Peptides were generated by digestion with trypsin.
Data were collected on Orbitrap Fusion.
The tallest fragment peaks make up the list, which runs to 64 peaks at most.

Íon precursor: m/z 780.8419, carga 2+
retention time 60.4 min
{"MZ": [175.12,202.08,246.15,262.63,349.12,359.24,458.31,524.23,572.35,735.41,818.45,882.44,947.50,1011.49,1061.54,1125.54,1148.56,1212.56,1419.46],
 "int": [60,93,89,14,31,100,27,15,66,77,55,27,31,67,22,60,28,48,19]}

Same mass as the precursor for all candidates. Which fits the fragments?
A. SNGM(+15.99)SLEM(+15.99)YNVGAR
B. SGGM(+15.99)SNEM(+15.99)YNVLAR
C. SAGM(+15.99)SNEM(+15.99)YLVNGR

SGGM(+15.99)SNEM(+15.99)YNVLAR (B). Count the b and y ions that match: 3 for A, 12 for B and 1 for C.

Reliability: confident
Peak labels: [(359.24, "y3"), (202.08, "b3"), (246.15, "y2"), (735.41, "y6"), (1011.49, "y8"), (572.35, "y5"), (175.12, "y1"), (1125.54, "y9"), (818.45, "y7-CH4SO"), (1212.56, "y10"), (349.12, "b4"), (947.50, "y8-CH4SO"), (1148.56, "y10-CH4SO"), (882.44, "y7"), (458.31, "y4"), (1061.54, "y9-CH4SO")]